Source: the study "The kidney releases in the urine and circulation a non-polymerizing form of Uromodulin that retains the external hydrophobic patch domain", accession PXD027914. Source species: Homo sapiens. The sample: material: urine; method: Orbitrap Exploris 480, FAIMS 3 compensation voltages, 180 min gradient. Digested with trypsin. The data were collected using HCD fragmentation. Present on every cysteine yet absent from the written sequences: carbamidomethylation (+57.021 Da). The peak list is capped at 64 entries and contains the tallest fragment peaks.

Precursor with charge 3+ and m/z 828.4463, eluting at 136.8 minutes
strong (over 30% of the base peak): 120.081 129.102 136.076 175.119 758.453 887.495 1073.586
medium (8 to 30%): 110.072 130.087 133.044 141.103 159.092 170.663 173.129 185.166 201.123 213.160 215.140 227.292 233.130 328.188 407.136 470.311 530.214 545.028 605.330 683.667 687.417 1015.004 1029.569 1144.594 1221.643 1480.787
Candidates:
#1 LVYSILEGQPYFSVEAQTGIIR (highly likely)
Mods: none
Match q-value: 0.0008
Species: Homo sapiens
Assigned peaks: y1 (175.119), y6 (687.417), y7 (758.453), y8 (887.495), y10 (1073.586), y13 (1480.787), b2 (213.160), a2 (185.166), internal-SI-CO (173.129), internal-SI (201.123), Imm-F (120.081), Imm-Y (136.076)